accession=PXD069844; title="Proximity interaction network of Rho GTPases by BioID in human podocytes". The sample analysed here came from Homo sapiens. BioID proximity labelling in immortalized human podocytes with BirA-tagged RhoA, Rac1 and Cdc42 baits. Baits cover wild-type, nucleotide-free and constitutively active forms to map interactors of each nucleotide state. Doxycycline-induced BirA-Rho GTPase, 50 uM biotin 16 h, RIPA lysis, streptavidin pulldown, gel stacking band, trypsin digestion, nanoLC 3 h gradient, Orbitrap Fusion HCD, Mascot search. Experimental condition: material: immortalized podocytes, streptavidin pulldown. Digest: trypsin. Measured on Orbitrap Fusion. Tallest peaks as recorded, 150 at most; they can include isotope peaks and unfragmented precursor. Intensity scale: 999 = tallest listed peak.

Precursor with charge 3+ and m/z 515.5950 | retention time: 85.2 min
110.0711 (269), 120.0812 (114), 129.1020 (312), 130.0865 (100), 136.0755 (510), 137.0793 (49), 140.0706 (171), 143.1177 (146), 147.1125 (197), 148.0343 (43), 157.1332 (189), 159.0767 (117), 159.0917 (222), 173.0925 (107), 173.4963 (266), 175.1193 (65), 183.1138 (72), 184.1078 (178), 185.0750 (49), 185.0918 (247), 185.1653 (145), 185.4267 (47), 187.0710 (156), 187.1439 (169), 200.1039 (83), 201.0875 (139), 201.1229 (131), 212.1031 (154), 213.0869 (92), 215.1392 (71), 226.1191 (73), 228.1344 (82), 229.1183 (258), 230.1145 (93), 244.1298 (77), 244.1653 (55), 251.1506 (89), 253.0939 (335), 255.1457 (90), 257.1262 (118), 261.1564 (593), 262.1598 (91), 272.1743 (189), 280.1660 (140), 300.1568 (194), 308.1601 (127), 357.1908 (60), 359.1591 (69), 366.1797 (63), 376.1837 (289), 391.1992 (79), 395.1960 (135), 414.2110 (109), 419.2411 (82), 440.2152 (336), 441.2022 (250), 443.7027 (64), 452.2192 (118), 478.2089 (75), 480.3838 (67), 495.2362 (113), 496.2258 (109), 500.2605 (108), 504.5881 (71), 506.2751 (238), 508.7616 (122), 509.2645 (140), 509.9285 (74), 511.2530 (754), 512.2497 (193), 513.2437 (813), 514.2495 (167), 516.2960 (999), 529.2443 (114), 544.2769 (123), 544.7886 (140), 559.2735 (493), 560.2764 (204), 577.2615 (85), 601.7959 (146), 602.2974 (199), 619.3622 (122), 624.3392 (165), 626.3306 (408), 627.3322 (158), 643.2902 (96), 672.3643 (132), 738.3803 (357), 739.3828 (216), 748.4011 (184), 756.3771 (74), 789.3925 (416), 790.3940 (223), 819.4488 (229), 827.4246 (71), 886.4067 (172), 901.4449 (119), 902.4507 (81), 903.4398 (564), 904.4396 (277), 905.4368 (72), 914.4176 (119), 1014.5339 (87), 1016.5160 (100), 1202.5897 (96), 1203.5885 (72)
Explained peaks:
  147.1125 y1
  261.1564 y2
  376.1837 y3
  513.2437 y4
  257.1262 y4++
  626.3306 y5
  789.3925 y6
  395.1960 y6++
  903.4398 y7
  452.2192 y7++
  1016.5160 y8
  508.7616 y8++
  544.2769 y9++
  1202.5897 y10
  601.7959 y10++
  230.1145 b2
  756.3771 b7
  129.1020 y1-H2O
  130.0865 y1-NH3
  244.1298 y2-NH3
  359.1591 y3-NH3
  495.2362 y4-H2O
  496.2258 y4-NH3
  886.4067 y7-NH3
  443.7027 y7-NH3++
  212.1031 b2-H2O
  213.0869 b2-NH3
  440.2152 b4-H2O
  441.2022 b4-NH3
  511.2530 b5-H2O
  624.3392 b6-H2O
  738.3803 b7-H2O
  901.4449 b8-H2O
  1014.5339 b9-H2O
  509.9285 prec-NH3+++
  159.0767 internal DA-CO
  187.0710 internal DA
  187.1439 internal TL-CO
  201.1229 internal LD-CO
  215.1392 internal TL
  228.1344 internal LN
  229.1183 internal LD
  251.1506 internal LH
  253.0939 internal HD
  300.1568 internal LDA
  366.1797 internal LHD
  391.1992 internal LNY
  529.2443 internal YLHD
  110.0711 imm(H)
  136.0755 imm(Y)
  137.0793 imm(Y) isotope
  262.1598 y2 isotope
  509.2645 y8++ isotope
  514.2495 y4 isotope
  602.2974 y10++ isotope
  627.3322 y5 isotope
  739.3828 b7-H2O isotope
  790.3940 y6 isotope
  902.4507 b8-H2O isotope
  904.4396 y7 isotope
  905.4368 y7 2nd isotope
  1203.5885 y10 isotope
Peptide matches:
1. QTLDALNYLHDNK (0.99)
Error: +0.1 ppm; Cleavages seen: 11 of 12; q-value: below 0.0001; Measured neutral mass: 1543.763 Da; Stretches of unproven order: Q1-T2
Likely co-fragmented peptide: AEAEAQAEELSFPR [z=3] - y1 175.1193, b2 201.0875, y2 272.1743, y3 419.2411, y4 506.2751, y5 619.3622, y6 748.4011